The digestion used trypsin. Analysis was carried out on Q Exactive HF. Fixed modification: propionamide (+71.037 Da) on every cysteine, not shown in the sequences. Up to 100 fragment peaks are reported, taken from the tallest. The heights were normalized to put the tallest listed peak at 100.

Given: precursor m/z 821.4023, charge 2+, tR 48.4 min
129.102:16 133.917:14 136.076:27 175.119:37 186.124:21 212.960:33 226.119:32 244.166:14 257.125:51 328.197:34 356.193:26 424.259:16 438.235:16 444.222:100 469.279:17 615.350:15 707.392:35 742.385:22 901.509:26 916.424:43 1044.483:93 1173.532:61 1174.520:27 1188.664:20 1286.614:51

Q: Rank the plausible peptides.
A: AANVLEGACGLQPGDR
Assignment confidence: 99%
Also possible: -

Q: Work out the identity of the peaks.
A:
| m/z | ion |
|---|---|
| 175.119 | y_1 |
| 226.119 | internal QP |
| 257.125 | b_3 |
| 328.197 | a_4 |
| 356.193 | b_4 |
| 444.222 | y_4 |
| 469.279 | b_5 |
| 742.385 | y_7 |
| 916.424 | y_8 |
| 1044.483 | y_10 |
| 1173.532 | y_11 |
| 1286.614 | y_12 |

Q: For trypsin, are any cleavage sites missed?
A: No, none.

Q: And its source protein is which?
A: medium-chain acyl-CoA ligase (ACSM5, E1BHV3), residues 102 to 117.